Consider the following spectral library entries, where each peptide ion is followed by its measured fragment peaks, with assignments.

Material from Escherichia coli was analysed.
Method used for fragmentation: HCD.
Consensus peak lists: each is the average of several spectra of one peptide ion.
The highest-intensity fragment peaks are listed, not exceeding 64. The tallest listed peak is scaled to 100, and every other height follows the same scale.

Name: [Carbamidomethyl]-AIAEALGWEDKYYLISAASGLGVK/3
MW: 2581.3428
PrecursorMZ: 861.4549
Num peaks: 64
199.182 5
201.088 6 int(AE)
214.157 100 a2
214.181 3
226.120 4
243.156 4
244.132 3 int(DK)
246.182 3 y2
268.167 5
272.126 11 int(AEA)
277.157 3 int(YL)
278.116 5
302.783 3
303.205 20 y3
313.189 16 b3
385.212 5 int(IAEA)
414.237 4
416.289 5 y4
425.209 3
473.312 15 y5
508.273 3
513.270 21 b5
526.264 4
560.343 20 y6
600.326 3
609.328 4
616.283 4
626.351 11 b6
631.383 31 y7
666.353 4
683.373 14 b7
699.311 3
702.419 31 y8
703.434 5 y8 13C
771.443 3 y9-H2O
789.453 70 y9
869.454 6 b8
874.461 3
902.537 36 y10
968.488 4
979.007 4 y18++
998.485 6 b9
1015.625 20 y11
1016.614 7 y11 13C
1055.487 8
1113.544 5 b10
1135.551 3
1163.528 7
1169.576 3
1171.114 6 y22++
1178.673 12 y12
1241.623 10 b11
1260.034 5
1260.331 6
1326.603 6
1341.745 6 y13
1404.701 21 b12
1405.686 16 b12 13C
1406.714 5
1568.742 9
1577.759 3
1630.594 3
1680.868 5 b14
2514.038 3
Reliability: 99%

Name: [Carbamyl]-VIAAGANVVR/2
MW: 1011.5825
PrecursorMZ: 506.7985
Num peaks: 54
101.072 6 int(AG-CO)
102.056 6
104.053 4
115.087 47 a1
120.081 29
129.066 2 int(AG)
129.103 17
130.087 5
136.076 9
143.082 63 b1
143.118 14
147.113 10
157.134 9 int(IA-CO)
158.093 4 y1-NH3
159.093 1 y1-NH3 13C
169.134 5
171.113 2
175.119 28 y1
183.113 3
183.149 2
185.129 13 int(IA)
185.165 15
186.088 1 int(AN)
186.125 6
199.181 2
200.104 2 int(AAG)
204.135 2
211.145 4
213.160 8
215.139 5
226.119 2
228.171 7 a2
256.166 97 b2
261.159 2
274.188 7 y2
284.198 4
314.184 2
327.203 53 b3
342.178 4 int(GANV)
373.256 3 y3
398.241 4 b4
413.213 2
455.263 3 b5
470.272 3 y4-NH3
487.300 9 y4
558.337 11 y5
580.317 1
598.332 2 y6-NH3
615.359 91 y6
669.369 2 y7-NH3
686.396 92 y7
740.411 3 y8-NH3
757.433 100 y8
870.516 23 y9
Reliability: 99%